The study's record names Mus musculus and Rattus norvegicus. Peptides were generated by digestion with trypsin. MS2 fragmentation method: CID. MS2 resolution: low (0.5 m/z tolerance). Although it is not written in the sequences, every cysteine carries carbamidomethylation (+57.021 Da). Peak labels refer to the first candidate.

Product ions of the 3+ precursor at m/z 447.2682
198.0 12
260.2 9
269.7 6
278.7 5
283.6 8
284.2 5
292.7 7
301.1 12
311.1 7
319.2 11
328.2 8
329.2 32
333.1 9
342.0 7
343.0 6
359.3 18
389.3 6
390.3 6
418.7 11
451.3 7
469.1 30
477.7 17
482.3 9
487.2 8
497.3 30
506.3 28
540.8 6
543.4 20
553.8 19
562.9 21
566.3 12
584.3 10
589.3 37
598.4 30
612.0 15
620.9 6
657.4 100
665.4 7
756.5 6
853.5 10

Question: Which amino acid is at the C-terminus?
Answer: Residue: lysine (K).

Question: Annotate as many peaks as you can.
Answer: 657.4 -> y6; 329.2 -> b4; 497.3 -> y10-H2O++; 598.4 -> y12++; 506.3 -> y10++; 562.9 -> y11++; 543.4 -> y5; 359.3 -> y3; 477.7 -> y9++; 198.0 -> b3-H2O; 566.3 -> b7-H2O; 853.5 -> y8; 584.3 -> b7; 260.2 -> y2; 333.1 -> b8-H2O++; 482.3 -> b11-H2O++; 283.6 -> b7-H2O++; 487.2 -> b6; 665.4 -> b8-H2O; 292.7 -> b7++; 311.1 -> b4-H2O; 756.5 -> y7; 540.8 -> b12++

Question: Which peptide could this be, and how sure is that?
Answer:
* GSALGTPVNLAVLK | 99%

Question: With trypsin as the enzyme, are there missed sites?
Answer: Zero.

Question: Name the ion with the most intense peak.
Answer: Identity of m/z 657.4: y6 - the last 6 residues (NLAVLK), charge 1+.

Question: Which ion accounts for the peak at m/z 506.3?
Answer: The peak at m/z 506.3 is the ion y10++, which here means the last 10 residues (GTPVNLAVLK), charge 2+.